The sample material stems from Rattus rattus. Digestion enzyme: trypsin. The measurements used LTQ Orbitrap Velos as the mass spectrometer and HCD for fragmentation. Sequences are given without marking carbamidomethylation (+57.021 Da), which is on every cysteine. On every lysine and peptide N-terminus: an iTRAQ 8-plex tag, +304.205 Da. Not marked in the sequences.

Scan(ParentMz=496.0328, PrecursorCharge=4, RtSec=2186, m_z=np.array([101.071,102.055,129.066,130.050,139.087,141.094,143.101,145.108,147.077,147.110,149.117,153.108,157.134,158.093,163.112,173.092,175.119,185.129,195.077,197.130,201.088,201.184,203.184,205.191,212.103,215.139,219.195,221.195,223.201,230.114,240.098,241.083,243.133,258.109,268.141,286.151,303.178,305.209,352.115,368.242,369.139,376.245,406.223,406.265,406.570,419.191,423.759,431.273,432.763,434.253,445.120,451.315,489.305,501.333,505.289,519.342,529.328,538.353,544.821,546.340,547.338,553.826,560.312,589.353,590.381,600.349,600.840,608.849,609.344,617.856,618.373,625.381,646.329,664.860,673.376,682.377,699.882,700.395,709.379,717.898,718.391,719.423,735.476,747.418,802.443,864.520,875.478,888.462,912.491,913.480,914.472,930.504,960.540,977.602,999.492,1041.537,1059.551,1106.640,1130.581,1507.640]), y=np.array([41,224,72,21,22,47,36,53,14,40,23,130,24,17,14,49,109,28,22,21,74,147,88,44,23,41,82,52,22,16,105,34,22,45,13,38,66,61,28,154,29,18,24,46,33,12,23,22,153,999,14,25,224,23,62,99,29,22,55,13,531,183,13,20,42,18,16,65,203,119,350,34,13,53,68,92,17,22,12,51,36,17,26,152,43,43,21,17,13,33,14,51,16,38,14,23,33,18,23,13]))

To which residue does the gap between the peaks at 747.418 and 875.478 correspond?
The residue mass of glutamine (Q) is 128.059, which matches the gap of 128.060.

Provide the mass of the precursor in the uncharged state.
From (m/z − 1.00728) × 4 we get 1980.102 Da.

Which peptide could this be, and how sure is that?
ELAEQELEKQR [firm, 99%]

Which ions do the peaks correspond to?
b1 (434.253); b2 (547.338); b3 (618.373); immonium E (102.055); y5++ (489.305); y7-NH3++ (609.344); y6++ (553.826); y3++ (368.242); y4++ (432.763); b4 (747.418); y7++ (617.856); y1 (175.119); int EQ-H2O (240.098); a2 (519.342); y8++ (682.377); int AE (201.088); y8-H2O++ (673.376); y2 (303.178); y7-H2O++ (608.849); intact tag (305.209); y6-H2O++ (544.821); y9++ (717.898); int AE-CO (173.092); int EQ (258.109); y4 (864.520); a3 (590.381); immonium Q (101.071); int EL-CO (215.139); y5 (977.602); y2-NH3 (286.151); y9++ 13C (718.391); b2-H2O (529.328); int LA (185.129); y3 (735.476); int LA-CO (157.134); y4-H2O++ (423.759); int EL (243.133); b5 (875.478); y6 (1106.640); a4 (719.423); y1-NH3 (158.093); int EQ-CO (230.114); y9-NH3++ (709.379)

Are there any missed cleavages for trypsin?
1 in total, after K9.

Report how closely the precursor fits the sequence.
The deviation from the calculated m/z of 496.0348 is -4.0 ppm.

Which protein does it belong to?
Plectin (Plec, P30427, Rattus norvegicus), residues 1828 to 1838.

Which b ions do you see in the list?
b1, b2, b3, b4 and b5.